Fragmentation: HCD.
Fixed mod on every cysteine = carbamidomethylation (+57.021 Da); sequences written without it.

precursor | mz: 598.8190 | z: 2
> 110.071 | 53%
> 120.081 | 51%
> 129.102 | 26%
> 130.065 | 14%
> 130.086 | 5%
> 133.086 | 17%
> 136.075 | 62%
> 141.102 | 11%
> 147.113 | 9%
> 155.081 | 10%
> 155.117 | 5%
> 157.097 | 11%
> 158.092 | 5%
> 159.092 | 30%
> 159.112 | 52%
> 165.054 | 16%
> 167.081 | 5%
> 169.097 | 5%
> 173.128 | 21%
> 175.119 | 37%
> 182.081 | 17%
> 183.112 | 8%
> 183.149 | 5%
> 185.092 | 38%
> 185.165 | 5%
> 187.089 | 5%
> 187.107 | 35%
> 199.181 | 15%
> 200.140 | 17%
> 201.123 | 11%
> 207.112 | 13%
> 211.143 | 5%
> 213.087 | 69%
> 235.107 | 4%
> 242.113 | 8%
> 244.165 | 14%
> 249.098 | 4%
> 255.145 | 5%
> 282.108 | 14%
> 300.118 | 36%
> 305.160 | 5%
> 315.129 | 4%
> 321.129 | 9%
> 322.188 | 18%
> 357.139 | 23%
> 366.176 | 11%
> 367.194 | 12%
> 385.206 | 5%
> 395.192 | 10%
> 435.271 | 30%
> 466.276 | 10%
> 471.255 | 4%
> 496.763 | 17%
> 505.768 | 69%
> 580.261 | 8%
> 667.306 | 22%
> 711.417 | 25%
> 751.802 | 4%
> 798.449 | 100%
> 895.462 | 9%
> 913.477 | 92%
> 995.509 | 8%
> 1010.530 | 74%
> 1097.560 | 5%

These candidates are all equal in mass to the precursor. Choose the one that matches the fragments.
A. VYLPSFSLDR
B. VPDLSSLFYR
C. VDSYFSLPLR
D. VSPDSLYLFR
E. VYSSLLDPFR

D; VSPDSLYLFR. Matched b and y ion counts: 2 for A, 2 for B, 2 for C, 10 for D and 3 for E.

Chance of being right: 99%
Ions assigned: F immonium at 120.081, Y immonium at 136.075, int(SP-CO) at 157.097, y1-NH3 at 158.092, a2 at 159.112, int(SP-H2O) at 167.081, b2-H2O at 169.097, int(SL-CO) at 173.128, y1 at 175.119, int(SL-H2O) at 183.112, int(SP) at 185.092, b2 at 187.107, int(SL) at 201.123, int(PD) at 213.087, int(SPD-H2O) at 282.108, int(SPD) at 300.118, y2-NH3 at 305.160, y2 at 322.188, y3 at 435.271, y8-H2O^2+ at 496.763, y8^2+ at 505.768, y5 at 711.417, y6 at 798.449, y7-H2O at 895.462, y7 at 913.477, y8 at 1010.530, y9 at 1097.560